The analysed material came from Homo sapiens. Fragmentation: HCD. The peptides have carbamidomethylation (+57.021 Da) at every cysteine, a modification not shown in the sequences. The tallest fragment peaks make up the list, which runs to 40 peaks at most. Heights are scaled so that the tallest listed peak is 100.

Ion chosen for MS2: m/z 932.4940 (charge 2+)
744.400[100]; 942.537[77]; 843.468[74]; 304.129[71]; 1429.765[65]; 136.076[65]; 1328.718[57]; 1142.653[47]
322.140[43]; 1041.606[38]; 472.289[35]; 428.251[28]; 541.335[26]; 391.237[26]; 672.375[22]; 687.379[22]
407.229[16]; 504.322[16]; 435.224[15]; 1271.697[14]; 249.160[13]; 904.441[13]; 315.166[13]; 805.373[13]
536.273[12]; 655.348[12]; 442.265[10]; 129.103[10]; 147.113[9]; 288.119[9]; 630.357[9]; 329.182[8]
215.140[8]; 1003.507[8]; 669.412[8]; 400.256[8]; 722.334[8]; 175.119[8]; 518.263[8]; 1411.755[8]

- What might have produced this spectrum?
  ASYITGETVVVGGGTPSRL
Assignment confidence: high, 99%
Other candidates: none found

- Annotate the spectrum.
  744.400 y_8, 942.537 y_10, 843.468 y_9, 304.129 b_3-H2O, 1429.765 y_15, 136.076 imm Y, 1328.718 y_14, 1142.653 y_12, 322.140 b_3, 1041.606 y_11, 472.289 y_4, 687.379 y_7, 407.229 a_4, 435.224 b_4, 1271.697 y_13, 904.441 b_9-H2O, 805.373 b_8-H2O, 536.273 b_5, 288.119 int(TGE), 630.357 y_6, 215.140 int(IT), 1003.507 b_10-H2O, 722.334 b_7, 518.263 b_5-H2O, 1411.755 y_15-H2O

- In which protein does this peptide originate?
  Dehydrogenase/reductase SDR family member 4 (DHRS4, Q9BTZ2), residues 260 to 278.